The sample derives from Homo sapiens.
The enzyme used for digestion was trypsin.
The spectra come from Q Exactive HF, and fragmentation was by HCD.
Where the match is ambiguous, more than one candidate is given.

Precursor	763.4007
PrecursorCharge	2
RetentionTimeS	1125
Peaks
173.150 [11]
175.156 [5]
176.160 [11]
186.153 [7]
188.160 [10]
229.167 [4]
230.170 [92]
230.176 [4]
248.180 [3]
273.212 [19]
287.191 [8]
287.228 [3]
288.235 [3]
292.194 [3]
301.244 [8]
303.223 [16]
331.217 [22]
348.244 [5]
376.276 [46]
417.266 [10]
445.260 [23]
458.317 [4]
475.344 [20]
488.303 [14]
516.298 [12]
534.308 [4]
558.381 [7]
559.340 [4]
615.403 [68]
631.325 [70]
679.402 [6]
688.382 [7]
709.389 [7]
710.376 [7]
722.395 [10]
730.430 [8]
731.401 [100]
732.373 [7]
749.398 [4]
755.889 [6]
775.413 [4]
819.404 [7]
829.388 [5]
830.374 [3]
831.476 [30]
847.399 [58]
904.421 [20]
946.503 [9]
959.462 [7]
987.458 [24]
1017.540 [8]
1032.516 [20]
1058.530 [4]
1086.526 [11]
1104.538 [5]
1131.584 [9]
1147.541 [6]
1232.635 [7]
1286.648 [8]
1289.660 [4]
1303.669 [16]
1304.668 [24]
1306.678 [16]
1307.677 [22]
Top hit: [TMT6plex]-TNADTDGM[Oxidation]VK[TMT6plex]
Probability correct: 99%
Calculated mass: 1524.7860 Da
Explained intensity: 70%
Source protein: Dihydrolipoyl dehydrogenase, mitochondrial (DLD, P09622)
Residues: 431-440
Protein's organism: Homo sapiens
Residues whose order the peaks leave open: none
Fragment ions: {"y1 +K[TMT6plex]": 376.28, "y2 +V": 475.34, "y4 +GM[Oxidation]": 679.40, "b1 +[TMT6plex]-T": 331.22, "b2 +N": 445.26, "b3 +A": 516.30, "b4 +D": 631.33, "b5 +T": 732.37, "b6 +D": 847.40, "b7 +G": 904.42, "y2-NH3": 458.32, "y3-CH4SO": 558.38, "y4-CH4SO": 615.40, "y5-CH4SO": 730.43, "y6-CH4SO": 831.48, "y7-CH4SO": 946.50, "y8-CH4SO": 1017.54, "y9-CH4SO": 1131.58, "b6-H2O": 829.39, "b6-NH3": 830.37, "b8-CH4SO": 987.46, "b9-CH4SO": 1086.53, "a1": 303.22, "a2": 417.27, "a3": 488.30, "a6": 819.40, "prec-CH4SO(2+)": 731.40, "cleaved tag": 230.17}